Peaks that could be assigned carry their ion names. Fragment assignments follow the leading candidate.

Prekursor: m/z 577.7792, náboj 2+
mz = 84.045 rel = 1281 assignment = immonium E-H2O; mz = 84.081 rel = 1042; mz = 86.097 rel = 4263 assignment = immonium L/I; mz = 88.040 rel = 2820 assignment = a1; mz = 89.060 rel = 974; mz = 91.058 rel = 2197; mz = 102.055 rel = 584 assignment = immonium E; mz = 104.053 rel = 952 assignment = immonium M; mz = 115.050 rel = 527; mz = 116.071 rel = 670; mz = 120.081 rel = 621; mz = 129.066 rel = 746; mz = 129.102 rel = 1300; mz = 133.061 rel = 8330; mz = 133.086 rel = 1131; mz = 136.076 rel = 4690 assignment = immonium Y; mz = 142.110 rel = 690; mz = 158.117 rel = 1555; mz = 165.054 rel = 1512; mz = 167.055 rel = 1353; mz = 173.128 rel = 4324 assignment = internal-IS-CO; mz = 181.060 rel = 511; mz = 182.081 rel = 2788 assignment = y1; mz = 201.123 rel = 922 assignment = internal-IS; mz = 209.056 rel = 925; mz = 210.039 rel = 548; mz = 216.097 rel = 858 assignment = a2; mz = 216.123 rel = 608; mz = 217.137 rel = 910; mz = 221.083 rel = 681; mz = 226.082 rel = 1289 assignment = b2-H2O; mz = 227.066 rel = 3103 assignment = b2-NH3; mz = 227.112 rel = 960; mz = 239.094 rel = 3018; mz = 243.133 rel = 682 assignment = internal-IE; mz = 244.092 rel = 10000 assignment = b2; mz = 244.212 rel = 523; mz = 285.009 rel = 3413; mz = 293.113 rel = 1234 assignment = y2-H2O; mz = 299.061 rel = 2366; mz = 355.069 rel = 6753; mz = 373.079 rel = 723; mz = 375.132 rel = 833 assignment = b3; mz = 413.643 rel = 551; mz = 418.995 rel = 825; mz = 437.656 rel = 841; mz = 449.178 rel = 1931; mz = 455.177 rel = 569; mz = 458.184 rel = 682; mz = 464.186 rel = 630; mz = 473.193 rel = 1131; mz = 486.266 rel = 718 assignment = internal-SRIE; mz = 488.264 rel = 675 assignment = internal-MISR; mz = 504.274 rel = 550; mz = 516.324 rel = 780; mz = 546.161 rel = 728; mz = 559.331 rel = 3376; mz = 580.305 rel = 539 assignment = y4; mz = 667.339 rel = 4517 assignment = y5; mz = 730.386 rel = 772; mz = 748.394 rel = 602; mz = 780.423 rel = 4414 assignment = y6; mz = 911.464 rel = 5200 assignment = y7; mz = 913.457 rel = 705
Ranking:
#1 DQMISRIEY, confident
PTMs: none | Chemical formula: C49H79N13O17S | Mass error: +0.1 ppm | Intensity explained: 49% | Bond coverage: 5 of 8 | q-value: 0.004 | Neutral mass: 1153.544 Da

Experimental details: Derived from Homo sapiens. Sample details: material: kidney tumour tissue; clinical group: renal cell carcinoma; extract: HLA class I immunopeptides (W6/32 immunoprecipitation); fraction: 2. Note that the peptides were measured with no protease digestion. MS instrument: Q Exactive HF.